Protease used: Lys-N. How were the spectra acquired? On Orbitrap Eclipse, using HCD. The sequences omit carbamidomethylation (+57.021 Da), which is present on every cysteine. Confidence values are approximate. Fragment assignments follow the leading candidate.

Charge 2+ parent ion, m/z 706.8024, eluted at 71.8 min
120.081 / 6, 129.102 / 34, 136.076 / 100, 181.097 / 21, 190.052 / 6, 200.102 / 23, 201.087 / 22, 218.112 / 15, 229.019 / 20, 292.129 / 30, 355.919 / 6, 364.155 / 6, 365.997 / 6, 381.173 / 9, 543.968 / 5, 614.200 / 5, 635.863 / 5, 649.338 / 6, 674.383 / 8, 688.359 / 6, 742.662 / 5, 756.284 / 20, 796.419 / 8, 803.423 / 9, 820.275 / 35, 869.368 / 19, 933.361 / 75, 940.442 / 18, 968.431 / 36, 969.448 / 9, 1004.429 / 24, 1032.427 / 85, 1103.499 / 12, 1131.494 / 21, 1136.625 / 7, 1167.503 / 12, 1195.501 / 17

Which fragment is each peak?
[(136.076, "immonium Y"), (1032.427, "b8"), (933.361, "b7"), (968.431, "b8-CH4SO"), (820.275, "b6"), (292.129, "internal YQ"), (1004.429, "a8"), (200.102, "y2-H2O"), (201.087, "y2-NH3"), (1131.494, "b9-CH4SO"), (1195.501, "b9"), (218.112, "y2"), (381.173, "y3"), (364.155, "y3-NH3"), (190.052, "b1")]

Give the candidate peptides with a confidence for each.
(ac)-M(ox)DDREDLVYQA (prob. 99%)